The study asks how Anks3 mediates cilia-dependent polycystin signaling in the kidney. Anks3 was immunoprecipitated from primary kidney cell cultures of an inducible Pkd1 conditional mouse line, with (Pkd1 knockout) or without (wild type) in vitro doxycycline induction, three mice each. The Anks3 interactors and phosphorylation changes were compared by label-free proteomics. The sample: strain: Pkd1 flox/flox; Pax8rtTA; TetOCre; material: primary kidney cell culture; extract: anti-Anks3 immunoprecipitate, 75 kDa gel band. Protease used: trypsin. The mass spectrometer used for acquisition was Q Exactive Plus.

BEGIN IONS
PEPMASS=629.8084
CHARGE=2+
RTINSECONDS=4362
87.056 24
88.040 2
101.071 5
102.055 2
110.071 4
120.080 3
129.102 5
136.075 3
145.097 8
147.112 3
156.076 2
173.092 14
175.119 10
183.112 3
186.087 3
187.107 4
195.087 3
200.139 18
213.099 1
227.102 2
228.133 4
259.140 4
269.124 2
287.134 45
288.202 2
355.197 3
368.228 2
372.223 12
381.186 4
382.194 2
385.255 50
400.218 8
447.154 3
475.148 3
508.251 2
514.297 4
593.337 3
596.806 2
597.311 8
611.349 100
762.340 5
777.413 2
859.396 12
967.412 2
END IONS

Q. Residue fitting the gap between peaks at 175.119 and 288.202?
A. That is a gap of 113.083, so it matches leucine or isoleucine (L/I) (residue mass 113.084).

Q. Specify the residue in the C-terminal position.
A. It is arginine (R).

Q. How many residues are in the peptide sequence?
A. Its length is 11 residues.

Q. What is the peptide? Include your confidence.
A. TANIPC[+47.9847]PEPIR
Match probability: 0.90
Other possibilities: -

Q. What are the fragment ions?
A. 175.12 [y1] | 288.20 [y2] | 385.26 [y3] | 514.30 [y4] | 611.35 [y5] | 762.34 [y6] | 859.40 [y7] | 173.09 [b2] | 287.13 [b3] | 400.22 [b4] | 368.23 [y3-NH3] | 593.34 [y5-H2O] | 269.12 [b3-H2O] | 145.10 [a2] | 259.14 [a3] | 372.22 [a4] | 186.09 [internal AN] | 200.14 [internal NI-CO] | 227.10 [internal PE] | 228.13 [internal NI] | 475.15 [internal PC[+47.9847]PE] | 87.06 [immonium N] | 102.06 [immonium E]

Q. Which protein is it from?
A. Serine/threonine-protein kinase RIO1 (Riok1, Q922Q2), residues 258 to 268.

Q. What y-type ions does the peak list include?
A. y1, y2, y3, y4, y5, y6 and y7.

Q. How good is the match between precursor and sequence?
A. By calculation the m/z is 629.8084, which means an error of -0.1 ppm.

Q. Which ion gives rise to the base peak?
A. It is y5 at m/z 611.349: the last 5 residues (PEPIR), charge 1+.